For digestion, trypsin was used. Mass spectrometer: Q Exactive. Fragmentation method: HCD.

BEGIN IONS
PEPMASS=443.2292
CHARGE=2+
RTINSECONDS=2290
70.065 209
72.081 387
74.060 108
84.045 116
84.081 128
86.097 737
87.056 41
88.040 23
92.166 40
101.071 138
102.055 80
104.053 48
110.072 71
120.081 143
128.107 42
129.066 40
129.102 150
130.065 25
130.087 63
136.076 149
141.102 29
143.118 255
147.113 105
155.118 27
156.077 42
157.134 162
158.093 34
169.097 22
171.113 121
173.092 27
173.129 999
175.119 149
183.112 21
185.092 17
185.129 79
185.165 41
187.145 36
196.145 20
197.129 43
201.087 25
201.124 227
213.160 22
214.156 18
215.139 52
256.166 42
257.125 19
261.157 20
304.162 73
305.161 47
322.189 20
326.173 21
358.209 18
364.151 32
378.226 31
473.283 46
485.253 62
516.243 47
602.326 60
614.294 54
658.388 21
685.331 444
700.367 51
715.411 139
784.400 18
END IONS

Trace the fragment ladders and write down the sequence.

The precursor is at m/z 443.2292, its charge is 2+, and its neutral mass is 884.444 Da.

Beginning at water plus a proton (19.018), read the y ions from the C-terminus:
y1 175.119: +156.101 = R
y2 322.189: +147.070 = F
y3 485.253: +163.064 = Y
y4 614.294: +129.041 = E
y5 685.331: +71.037 = A
y6 784.400: +99.069 = V
MH+ - last y ion: 101.05 = T

Matched peptide: TVAEYFR. Calculated mass: 884.439 Da.

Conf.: 0.99
Peak labels: 72.081 -> Imm-V, 74.060 -> a1, 84.045 -> Imm-E-H2O, 102.055 -> Imm-E, 120.081 -> Imm-F, 136.076 -> Imm-Y, 143.118 -> int(VA-CO), 158.093 -> y1-NH3, 171.113 -> int(VA), 173.092 -> int(AE-CO), 173.129 -> a2, 175.119 -> y1, 183.112 -> b2-H2O, 201.087 -> int(AE), 201.124 -> b2, 305.161 -> y2-NH3, 322.189 -> y2, 364.151 -> int(AEY), 485.253 -> y3, 614.294 -> y4, 685.331 -> y5, 784.400 -> y6